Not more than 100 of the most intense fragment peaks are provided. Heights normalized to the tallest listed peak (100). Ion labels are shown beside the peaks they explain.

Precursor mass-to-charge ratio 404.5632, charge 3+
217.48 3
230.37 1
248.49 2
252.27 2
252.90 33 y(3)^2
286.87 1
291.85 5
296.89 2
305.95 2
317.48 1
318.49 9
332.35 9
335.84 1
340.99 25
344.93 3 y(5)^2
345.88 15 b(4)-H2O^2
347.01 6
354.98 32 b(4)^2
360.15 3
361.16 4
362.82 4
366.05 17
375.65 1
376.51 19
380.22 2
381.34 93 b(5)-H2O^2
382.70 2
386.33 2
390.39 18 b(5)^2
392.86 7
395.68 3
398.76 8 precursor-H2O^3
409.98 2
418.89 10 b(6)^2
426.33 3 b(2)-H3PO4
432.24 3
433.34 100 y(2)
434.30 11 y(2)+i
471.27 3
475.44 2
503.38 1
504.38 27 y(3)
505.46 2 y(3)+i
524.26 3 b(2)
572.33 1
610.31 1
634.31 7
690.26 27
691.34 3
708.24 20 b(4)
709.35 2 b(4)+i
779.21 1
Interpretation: [TMT6plex]-LT[Phospho]PSAGK[TMT6plex]
Est. probability: 0.98
Chemical formula: C45[13C]8H93N10[15N]2O17P
Calculated monoisotopic mass: 1210.6728 Da
Error: -4.2 ppm
Bonds covered: 4 of 6
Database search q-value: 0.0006
Source protein: Proliferation marker protein Ki-67 (MKI67, P46013)
Species: Homo sapiens
Residues the ladder does not order: L1-T2, P3-S4

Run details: The sample derives from Homo sapiens. Conditions of this sample: strain: HEK293T; material: cells; extract: phosphopeptide enrichment (Fe-NTA); fraction: 6. enzyme=trypsin. MS instrument: Orbitrap Fusion Lumos | fragmentation: CID. The fragment scans are low resolution (about ±0.5 m/z).